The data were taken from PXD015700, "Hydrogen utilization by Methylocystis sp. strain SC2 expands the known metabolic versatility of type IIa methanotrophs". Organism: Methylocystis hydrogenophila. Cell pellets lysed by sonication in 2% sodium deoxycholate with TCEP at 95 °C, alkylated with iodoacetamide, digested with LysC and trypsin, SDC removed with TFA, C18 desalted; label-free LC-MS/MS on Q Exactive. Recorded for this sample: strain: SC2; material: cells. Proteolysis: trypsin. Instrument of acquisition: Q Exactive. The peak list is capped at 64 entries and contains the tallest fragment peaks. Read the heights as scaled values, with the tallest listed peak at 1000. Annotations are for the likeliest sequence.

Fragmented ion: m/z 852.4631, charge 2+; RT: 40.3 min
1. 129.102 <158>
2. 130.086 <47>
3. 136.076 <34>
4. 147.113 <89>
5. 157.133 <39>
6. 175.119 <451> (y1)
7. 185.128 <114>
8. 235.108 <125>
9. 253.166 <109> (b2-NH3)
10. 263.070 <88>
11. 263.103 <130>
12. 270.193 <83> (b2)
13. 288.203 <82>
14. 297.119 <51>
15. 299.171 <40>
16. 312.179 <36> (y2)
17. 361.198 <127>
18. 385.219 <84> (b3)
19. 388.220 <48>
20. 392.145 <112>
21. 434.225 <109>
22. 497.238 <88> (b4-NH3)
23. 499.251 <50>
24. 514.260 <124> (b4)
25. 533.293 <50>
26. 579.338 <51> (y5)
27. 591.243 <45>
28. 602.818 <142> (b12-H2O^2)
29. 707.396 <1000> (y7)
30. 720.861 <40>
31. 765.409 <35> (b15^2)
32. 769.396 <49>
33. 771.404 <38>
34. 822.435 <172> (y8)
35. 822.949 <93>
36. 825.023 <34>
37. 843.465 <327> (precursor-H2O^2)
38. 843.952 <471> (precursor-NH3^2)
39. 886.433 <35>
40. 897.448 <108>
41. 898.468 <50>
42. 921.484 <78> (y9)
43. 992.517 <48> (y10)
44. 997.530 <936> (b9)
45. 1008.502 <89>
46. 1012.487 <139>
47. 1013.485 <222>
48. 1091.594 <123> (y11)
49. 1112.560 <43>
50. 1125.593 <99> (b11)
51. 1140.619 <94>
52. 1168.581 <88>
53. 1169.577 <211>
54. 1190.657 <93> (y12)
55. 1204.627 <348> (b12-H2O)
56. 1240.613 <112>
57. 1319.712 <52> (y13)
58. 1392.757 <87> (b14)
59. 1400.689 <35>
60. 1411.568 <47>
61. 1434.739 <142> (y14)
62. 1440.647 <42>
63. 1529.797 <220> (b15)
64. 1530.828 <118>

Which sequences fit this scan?
1. IRDEVVAVDGAPAVHR (confidence 99%)

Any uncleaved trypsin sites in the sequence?
Yes; the enzyme missed 1, after R2.

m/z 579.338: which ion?
The signal at m/z 579.338 corresponds to y5, namely the last 5 residues (PAVHR), charge 1+.

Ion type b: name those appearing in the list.
b2, b3, b4, b9, b11, b14 and b15.

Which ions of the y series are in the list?
y1, y2, y5, y7, y8, y9, y10, y11, y12, y13 and y14.